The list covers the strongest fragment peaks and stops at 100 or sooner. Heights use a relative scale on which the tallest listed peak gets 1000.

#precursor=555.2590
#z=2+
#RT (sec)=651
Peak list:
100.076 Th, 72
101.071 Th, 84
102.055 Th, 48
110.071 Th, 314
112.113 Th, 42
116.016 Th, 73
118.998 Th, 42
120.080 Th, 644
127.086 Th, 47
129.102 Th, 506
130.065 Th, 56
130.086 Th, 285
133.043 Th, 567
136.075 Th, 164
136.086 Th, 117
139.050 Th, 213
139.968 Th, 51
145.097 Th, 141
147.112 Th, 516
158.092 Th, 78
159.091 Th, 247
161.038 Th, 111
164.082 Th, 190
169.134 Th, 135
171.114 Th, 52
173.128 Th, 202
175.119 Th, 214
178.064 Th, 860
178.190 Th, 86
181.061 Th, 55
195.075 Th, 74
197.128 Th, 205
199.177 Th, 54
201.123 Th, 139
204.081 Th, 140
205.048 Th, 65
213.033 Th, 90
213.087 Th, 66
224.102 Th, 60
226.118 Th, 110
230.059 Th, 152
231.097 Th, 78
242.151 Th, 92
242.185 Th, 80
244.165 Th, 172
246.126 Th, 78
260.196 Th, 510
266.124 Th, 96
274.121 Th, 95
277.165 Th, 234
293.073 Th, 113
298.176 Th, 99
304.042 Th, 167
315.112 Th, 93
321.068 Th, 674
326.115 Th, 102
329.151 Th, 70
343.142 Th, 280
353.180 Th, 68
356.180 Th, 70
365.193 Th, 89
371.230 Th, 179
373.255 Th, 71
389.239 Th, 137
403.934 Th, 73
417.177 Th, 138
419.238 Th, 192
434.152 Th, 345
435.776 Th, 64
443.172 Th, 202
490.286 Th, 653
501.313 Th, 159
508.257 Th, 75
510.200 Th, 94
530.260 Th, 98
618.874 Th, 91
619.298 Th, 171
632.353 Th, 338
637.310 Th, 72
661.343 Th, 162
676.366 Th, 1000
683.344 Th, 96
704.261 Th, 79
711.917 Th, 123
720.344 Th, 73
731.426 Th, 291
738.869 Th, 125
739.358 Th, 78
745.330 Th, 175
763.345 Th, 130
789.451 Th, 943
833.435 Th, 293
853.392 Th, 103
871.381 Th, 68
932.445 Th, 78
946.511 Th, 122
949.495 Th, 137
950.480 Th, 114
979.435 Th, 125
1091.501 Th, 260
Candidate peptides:
- C(+57.02)C(+57.02)LWTELK, probability 0.99
Chemical formula: C48H76N12O14S2 | Monoisotopic mass: 1108.5045 Da | Precursor error: -1.0 ppm | Intensity explained: 39% | Bonds covered: 6 of 7 | Observed mass: 1108.503 Da
Annotated peaks: y5 at 676.37, y6 at 789.45, b2 at 321.07, y4 at 490.29, a1 at 133.04, y1 at 147.11, y2 at 260.20, y1-H2O at 129.10, b3 at 434.15, y1-NH3 at 130.09, W immonium at 159.09, y3-H2O at 371.23, internal-WTE at 417.18, y3 at 389.24, a2 at 293.07, internal-LWTE at 530.26, y2-H2O at 242.19, y7-NH3 at 932.45, E immonium at 102.06

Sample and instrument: Digested with trypsin. Source instrument: Orbitrap Fusion Lumos.